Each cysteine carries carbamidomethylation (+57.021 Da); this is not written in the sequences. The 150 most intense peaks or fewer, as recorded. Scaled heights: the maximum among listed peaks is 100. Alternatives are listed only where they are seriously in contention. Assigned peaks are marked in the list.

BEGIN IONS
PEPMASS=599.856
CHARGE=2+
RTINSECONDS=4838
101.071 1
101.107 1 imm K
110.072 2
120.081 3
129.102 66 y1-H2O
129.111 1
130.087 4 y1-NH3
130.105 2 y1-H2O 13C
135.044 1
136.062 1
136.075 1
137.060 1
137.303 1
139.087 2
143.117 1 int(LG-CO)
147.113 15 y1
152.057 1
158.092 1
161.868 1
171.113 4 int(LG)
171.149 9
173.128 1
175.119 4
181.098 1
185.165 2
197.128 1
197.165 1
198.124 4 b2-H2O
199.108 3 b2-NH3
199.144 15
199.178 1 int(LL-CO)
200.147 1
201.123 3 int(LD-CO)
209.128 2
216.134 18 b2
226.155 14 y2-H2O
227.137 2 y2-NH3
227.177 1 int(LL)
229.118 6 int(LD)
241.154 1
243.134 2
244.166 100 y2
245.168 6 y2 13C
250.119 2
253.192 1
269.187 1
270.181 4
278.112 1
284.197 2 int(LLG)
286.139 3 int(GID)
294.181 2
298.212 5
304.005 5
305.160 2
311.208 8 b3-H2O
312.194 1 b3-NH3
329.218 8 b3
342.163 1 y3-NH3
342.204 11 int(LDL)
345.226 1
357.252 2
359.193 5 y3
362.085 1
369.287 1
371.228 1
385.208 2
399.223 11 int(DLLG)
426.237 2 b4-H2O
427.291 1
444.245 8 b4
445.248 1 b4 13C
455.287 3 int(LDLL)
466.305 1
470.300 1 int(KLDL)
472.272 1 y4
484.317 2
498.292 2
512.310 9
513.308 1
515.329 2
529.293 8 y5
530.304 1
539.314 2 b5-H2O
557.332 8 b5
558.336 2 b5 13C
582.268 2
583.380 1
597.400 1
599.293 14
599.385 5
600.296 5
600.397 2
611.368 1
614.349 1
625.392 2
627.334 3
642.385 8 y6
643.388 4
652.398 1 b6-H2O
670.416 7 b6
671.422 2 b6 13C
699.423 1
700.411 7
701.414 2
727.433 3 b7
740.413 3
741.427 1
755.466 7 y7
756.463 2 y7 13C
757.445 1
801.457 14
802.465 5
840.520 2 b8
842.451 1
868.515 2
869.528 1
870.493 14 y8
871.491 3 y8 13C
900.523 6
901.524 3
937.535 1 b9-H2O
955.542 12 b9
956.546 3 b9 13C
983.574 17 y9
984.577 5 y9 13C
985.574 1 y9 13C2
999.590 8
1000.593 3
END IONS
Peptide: SKLDLLGIDPK - high
Calculated monoisotopic mass: 1197.6969 Da; Intensity explained: 67%; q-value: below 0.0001; Protein match: Cobalt-zinc-cadmium resistance protein (czcB, A0AAI8QG27); Protein positions: 156-166; Organism: Helicobacter cinaedi; Observed mass: 1197.697 Da; Stretches of unproven order: S1-K2
Likely interfering peptide: VVVVTGGAGLIGR, charge 2, m/z 599.37; its peaks: y1 175.119, b2 199.144, b3 298.212, y3 345.226, y5 515.329, y7 643.388, y8 700.411, y9 801.457, y10 900.523, y11 999.590

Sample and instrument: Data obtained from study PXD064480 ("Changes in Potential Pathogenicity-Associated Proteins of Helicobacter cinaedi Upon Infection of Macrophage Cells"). Sample source (organism): Helicobacter cinaedi CCUG 18818 = ATCC BAA-847. The sample: strain: ATCC BAA-847. Protease used: trypsin. Measured on Q Exactive HF.